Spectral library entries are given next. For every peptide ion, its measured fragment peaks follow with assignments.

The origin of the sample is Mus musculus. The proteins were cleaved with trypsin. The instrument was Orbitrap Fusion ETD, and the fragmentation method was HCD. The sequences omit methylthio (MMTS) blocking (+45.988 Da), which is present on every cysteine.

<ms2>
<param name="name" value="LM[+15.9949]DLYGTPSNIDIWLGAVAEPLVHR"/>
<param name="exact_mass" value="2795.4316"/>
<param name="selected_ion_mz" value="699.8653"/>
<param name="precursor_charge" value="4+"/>
<masses>120.080 129.102 136.075 147.112 157.134 159.091 169.133 173.128 173.579 175.119 180.102 197.128 201.087 201.123 215.139 217.136 228.134 229.119 242.150 243.108 258.108 272.174 302.153 311.197 343.162 355.124 372.152 376.154 411.238 415.197 454.195 471.220 489.237 524.286 527.247 583.243 586.254 600.264 621.385 674.379 681.336 682.322 728.370 730.445 750.428 765.424 792.370 810.384 821.464 843.530 878.509 894.403 900.536 920.530 942.545 991.569 1025.577 1048.592 1153.637 1154.641 1161.676 1185.663 1285.668 1347.762</masses>
<heights>421 182 276 148 130 510 243 122 879 296 146 124 130 333 133 293 195 222 189 277 110 167 162 124 187 134 266 258 132 109 192 259 108 144 133 130 197 439 999 145 143 214 130 124 379 351 165 165 900 225 226 109 245 358 122 182 270 978 491 624 298 116 128 162</heights>
<label>"" "" "Y immonium" "" "" "W immonium" "" "" "" "y1+" "" "b2-CH4SO+" "" "" "" "" "int(GAV)" "" "int(LGA)" "" "" "" "" "y5++" "int(NID)" "" "" "b3+" "" "int(DIW)" "" "b4-H2O+" "b4+" "" "int(PSNID)" "" "" "" "y5+" "y12++" "" "" "" "" "y6+" "" "b7-H2O+" "b7+" "y7+" "" "" "" "" "y8+" "" "y9+" "" "y10+" "" "" "y11+" "" "" "y12+"</label>
</ms2>
Chance of being right: 98%